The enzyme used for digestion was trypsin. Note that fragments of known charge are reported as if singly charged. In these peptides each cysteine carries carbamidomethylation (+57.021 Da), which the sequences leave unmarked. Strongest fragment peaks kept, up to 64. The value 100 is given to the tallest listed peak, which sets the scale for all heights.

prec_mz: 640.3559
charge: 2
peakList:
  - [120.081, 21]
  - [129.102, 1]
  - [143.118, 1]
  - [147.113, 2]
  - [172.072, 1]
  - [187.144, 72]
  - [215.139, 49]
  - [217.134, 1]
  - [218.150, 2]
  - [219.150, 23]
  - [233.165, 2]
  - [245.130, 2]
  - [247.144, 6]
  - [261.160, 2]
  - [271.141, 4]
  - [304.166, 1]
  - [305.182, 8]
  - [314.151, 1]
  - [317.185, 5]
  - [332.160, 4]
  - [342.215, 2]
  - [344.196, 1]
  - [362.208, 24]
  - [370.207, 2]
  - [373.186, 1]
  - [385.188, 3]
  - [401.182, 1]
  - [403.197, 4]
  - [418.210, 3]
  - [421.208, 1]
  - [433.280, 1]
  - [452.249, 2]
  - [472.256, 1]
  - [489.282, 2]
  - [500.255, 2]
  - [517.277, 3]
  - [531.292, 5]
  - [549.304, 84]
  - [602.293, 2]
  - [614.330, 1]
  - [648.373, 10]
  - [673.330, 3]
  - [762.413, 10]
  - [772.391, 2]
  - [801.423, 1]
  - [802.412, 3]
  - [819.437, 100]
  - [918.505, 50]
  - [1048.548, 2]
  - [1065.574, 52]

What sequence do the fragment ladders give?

For precursor m/z 640.3559 and charge 2+: neutral mass 1278.697 Da.

y-ion series, C-terminus onward, starting at 19.018 (water plus a proton):
y1 147.113: +128.095 = K
y2 218.150: +71.037 = A
y3 305.182: +87.032 = S
y4 452.249: +147.067 = F
y5 549.304: +97.055 = P
y6 648.373: +99.069 = V
y7 762.413: +114.040 = N
y8 819.437: +57.024 = G
y9 918.505: +99.068 = V
y10 1065.574: +147.069 = F
What remains between the final y ion and the whole peptide (MH+)? 214.13 = a gap that fits L/I + T (order open)

b ladder from the N-terminus, baseline proton = 1.007:
b2 215.139: +214.132 = a gap that fits L/I + T (order open)
b3 362.208: +147.069 = F

Result: <214.132>FVGNVPFSAK, incomplete where a mass is shown.

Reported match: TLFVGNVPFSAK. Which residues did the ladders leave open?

TL accounts for the 214.132 gap (calc. 214.132).
Whole peptide: calculated 1278.697 Da, measured 1278.697.

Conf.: 99%
Peak annotations: y8 = 819.44; y5 = 549.30; a2 = 187.14; y10 = 1065.57; y9 = 918.51; b2 = 215.14; b3 = 362.21; internal FV-CO = 219.15; Imm-F = 120.08; y7 = 762.41; y6 = 648.37; y3 = 305.18; internal FV = 247.14; y5-H2O = 531.29; internal PFS = 332.16; internal PFSA = 403.20; internal VGN = 271.14; y8-NH3 = 802.41; internal FVGN = 418.21; y4 = 452.25; internal LF = 261.16; y10-NH3 = 1048.55; internal PF = 245.13; internal LF-CO = 233.17; internal VGNV = 370.21; y1 = 147.11; y2 = 218.15; y1-H2O = 129.10; b3-H2O = 344.20; internal GN = 172.07; y8-H2O = 801.42; b6-H2O = 614.33; internal PF-CO = 217.13; internal FVG = 304.17; internal PFS-H2O = 314.15